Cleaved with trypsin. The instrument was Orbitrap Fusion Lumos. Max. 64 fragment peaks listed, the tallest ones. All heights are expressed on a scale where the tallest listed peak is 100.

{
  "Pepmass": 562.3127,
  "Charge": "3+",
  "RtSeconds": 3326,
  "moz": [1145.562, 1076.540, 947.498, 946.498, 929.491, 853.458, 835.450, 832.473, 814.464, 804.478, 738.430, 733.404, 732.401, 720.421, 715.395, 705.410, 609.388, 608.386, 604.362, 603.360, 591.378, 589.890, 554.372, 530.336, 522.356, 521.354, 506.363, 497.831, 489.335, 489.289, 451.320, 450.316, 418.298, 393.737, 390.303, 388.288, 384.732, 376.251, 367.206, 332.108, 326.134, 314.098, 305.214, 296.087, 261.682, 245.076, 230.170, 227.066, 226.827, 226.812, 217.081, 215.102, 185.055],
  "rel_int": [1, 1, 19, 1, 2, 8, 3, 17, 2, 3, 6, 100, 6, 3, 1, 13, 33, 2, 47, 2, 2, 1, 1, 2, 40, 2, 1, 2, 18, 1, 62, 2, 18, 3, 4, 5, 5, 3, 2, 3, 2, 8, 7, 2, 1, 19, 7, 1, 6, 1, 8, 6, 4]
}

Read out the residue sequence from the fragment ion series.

The precursor is at m/z 562.3127, its charge is 3+, and its neutral mass is 1683.916 Da.

Here is the y series, read from the C-terminus and starting from water plus a proton (19.018):
y1 451.320: +432.302 = K(+304.21)
y2 522.356: +71.036 = A
y3 609.388: +87.032 = S
y4 738.430: +129.042 = E
y5 853.458: +115.028 = D
Whole peptide (MH+) minus the last y ion: 831.47 = a gap, left open

b series, read from the N-terminus, starting from a proton (1.007):
b1 418.298: +417.291 = L/I with the terminal +304.21
b2 489.335: +71.037 = A
b3 604.362: +115.027 = D
b4 733.404: +129.042 = E
b5 832.473: +99.069 = V
b6 947.498: +115.025 = D
b7 1076.540: +129.042 = E
Between the last b ion and the whole peptide (MH+ - H2O): 590.37 = a gap, left open

(+304.21)-LADEVDESAK(+304.21) is the matched peptide, and its calculated mass is 1683.918 Da. The steps do not tell L from I, so the letters chosen there are not shown by the ladders.

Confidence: 0.99
Matched peaks: y(1) = 451.320; y(2) = 522.356; y(2)++ = 261.682; y(3) = 609.388; y(4) = 738.430; y(5) = 853.458; b(1) = 418.298; b(2) = 489.335; b(3) = 604.362; b(4) = 733.404; b(5) = 832.473; b(6) = 947.498; b(7) = 1076.540; y(3)-H2O = 591.378; y(4)-H2O = 720.421; y(5)-H2O = 835.450; b(4)-H2O = 715.395; b(5)-H2O = 814.464; b(6)-H2O = 929.491; b(8)-H2O = 1145.562; a(1) = 390.303; a(4) = 705.410; a(5) = 804.478; VD internal = 215.102; ES internal = 217.081; DE-H2O internal = 227.066; DE internal = 245.076; DES-H2O internal = 314.098; DES internal = 332.108; tag ion = 305.214